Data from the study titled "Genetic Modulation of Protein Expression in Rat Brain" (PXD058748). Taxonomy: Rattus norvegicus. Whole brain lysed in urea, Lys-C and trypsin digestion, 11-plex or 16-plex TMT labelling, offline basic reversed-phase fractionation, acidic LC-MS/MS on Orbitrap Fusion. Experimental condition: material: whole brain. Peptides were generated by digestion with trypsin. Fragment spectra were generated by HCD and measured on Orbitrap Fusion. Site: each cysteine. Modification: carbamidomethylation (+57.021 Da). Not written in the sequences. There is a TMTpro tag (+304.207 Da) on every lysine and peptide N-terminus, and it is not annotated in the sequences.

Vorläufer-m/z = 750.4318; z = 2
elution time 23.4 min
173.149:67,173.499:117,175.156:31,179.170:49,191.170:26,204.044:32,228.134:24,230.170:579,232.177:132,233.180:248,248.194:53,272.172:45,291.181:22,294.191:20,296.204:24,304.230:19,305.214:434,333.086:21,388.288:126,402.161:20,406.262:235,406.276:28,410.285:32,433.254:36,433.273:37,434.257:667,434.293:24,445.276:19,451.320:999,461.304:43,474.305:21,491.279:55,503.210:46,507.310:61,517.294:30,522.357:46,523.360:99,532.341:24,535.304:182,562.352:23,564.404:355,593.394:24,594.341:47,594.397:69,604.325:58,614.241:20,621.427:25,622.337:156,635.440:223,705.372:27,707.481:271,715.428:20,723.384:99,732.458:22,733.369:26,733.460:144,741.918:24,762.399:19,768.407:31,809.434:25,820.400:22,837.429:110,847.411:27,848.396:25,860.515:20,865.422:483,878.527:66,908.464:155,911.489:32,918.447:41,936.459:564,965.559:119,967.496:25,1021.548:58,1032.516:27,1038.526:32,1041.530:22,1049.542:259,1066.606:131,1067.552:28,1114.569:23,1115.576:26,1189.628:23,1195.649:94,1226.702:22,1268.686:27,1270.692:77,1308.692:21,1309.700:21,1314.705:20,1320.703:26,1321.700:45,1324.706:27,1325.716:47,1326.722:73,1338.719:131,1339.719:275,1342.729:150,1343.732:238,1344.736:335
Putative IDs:
- ETSENALK (prob. 0.99)
Modified residues: only the fixed ones
Formula: C52[13C]14H112N12[15N]4O22
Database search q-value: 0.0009
Fragment annotation:
451.320  y1
434.257  b1
936.459  b6
865.422  b5
305.214  cleaved tag
564.404  y2
1049.542  b7
406.262  a1
635.440  y3
535.304  b2
622.337  b3
908.464  a6
1066.606  y7
965.559  y6
837.429  a5
878.527  y5
507.310  a2
1021.548  a7
604.325  b3-H2O
594.341  a3
918.447  b6-H2O
517.294  b2-H2O
1032.516  b7-NH3
847.411  b5-H2O
733.369  b4-H2O
848.396  b5-NH3
741.918  parent-NH3++
434.293  y1-NH3
732.458  y4-NH3
402.161  int. SENA
860.515  y5-H2O